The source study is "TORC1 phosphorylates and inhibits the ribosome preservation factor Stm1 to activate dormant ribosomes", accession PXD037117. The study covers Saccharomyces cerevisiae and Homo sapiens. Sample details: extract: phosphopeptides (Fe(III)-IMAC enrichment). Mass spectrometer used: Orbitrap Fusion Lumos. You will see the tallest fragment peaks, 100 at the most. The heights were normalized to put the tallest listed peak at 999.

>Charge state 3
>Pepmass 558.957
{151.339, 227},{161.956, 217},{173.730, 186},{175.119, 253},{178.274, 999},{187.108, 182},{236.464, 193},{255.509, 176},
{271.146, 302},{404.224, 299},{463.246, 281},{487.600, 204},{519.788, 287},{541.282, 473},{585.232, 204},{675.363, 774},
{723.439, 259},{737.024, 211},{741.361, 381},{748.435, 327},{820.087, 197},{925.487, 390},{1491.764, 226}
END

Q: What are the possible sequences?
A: VKES[+79.9663]IIALAEHAASR
Confidence: secure

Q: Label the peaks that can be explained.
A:
y(1) 175.119
y(5)^2+ 271.146
y(4) 404.224
y(9)^2+ 463.246
y(10)^2+ 519.788
y(5) 541.282
y(13)-H3PO4^2+ 675.363
b(7)-H3PO4 723.439
y(7) 741.361
y(9) 925.487

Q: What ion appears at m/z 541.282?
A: The peak at m/z 541.282 comes from y(5), that is, the last 5 residues (HAASR), charge 1+.

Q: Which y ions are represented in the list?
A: y1, y4, y5, y7, y9 and y10.